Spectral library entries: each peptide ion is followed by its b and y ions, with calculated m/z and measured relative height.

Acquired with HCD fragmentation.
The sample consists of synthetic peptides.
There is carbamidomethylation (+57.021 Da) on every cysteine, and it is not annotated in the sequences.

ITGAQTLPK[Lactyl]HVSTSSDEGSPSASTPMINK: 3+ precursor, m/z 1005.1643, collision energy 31
147.113;6 [y1]
215.139;18 [b2]
261.156;34 [y2]
272.160;15 [b3]
343.198;27 [b4]
352.194;2 [y6++]
374.240;16 [y3]
431.229;2 [y8++]
471.256;9 [b5]
474.745;7 [y9++]
505.280;5 [y4]
523.271;31 [y10++]
566.787;7 [y11++]
572.304;25 [b6]
602.333;49 [y5]
685.388;25 [b7]
703.381;11 [y6]
782.441;2 [b8]
790.413;25 [y7]
861.450;14 [y8]
912.952;4 [b17++]
941.463;1 [b18++]
948.482;18 [y9]
982.557;1 [b9]
984.979;3 [b19++]
1016.468;6 [y20++]
1045.535;100 [y10]
1119.616;1 [b10]
1156.056;17 [b23++]
1165.052;36 [y22++]
1189.588;17 [y12]
1206.580;1 [b24++]
1218.684;5 [b11]
1221.594;12 [y23++]
1272.118;18 [y24++]
1305.716;2 [b12]
1318.631;5 [y13]
1336.148;3 [y25++]
1371.666;3 [y26++]
1400.177;18 [y27++]
1433.658;9 [y14]
1493.796;3 [b14]
1520.690;7 [y15]
1607.722;9 [y16]
1795.801;1 [y18]
1968.951;2 [b19]

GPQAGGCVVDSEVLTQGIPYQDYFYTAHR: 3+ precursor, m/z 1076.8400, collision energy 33
155.081;7 [b2]
175.119;25 [y1]
283.140;11 [b3]
312.178;6 [y2]
354.177;11 [b4]
383.215;5 [y3]
411.199;4 [b5]
468.220;3 [b6]
484.263;12 [y4]
647.326;9 [y5]
727.319;7 [b8]
730.833;11 [y11++]
794.394;10 [y6]
826.388;10 [b9]
879.915;7 [y14++]
941.415;8 [b10]
957.458;22 [y7]
1072.485;15 [y8]
1157.489;11 [b12]
1200.543;13 [y9]
1256.558;9 [b13]
1363.607;7 [y10]
1369.642;4 [b14]
1460.659;100 [y11]
1630.765;9 [y13]
1859.871;3 [y15]

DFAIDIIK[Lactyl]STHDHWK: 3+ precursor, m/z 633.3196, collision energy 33
147.113;15 [y1]
263.103;100 [b2]
333.192;26 [y2]
334.140;49 [b3]
447.224;4 [b4]
470.251;17 [y3]
555.770;18 [y8++]
562.251;3 [b5]
585.278;12 [y4]
612.312;26 [y9++]
668.854;13 [y10++]
722.337;15 [y5]
726.367;37 [y11++]
782.910;20 [y12++]
818.428;25 [y13++]
823.385;11 [y6]
910.417;47 [y7]
1110.533;57 [y8]
1223.617;27 [y9]
1336.701;3 [y10]
1451.728;6 [y11]